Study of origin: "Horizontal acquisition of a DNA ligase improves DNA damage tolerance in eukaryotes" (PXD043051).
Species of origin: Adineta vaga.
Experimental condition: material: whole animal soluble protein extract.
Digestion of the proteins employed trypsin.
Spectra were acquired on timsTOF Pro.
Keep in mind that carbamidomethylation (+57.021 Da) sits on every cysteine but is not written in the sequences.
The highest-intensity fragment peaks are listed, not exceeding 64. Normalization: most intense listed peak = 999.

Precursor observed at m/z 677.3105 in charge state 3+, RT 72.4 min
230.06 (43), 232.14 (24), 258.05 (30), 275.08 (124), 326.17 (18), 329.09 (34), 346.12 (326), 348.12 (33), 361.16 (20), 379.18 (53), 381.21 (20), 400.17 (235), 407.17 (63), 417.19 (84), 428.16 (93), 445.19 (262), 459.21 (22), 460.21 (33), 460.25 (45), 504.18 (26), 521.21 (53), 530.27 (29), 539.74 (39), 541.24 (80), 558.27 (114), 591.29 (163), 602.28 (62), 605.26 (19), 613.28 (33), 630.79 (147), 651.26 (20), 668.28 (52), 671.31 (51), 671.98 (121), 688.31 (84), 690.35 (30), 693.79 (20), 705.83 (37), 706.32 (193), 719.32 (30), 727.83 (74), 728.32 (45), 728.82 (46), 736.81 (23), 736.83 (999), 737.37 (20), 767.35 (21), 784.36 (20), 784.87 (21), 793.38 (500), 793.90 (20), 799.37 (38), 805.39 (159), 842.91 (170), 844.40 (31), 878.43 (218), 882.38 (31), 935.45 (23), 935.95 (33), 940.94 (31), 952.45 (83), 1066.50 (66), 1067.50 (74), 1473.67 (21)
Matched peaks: no assignments
Candidates: unassigned
Neutral mass: 2028.910 Da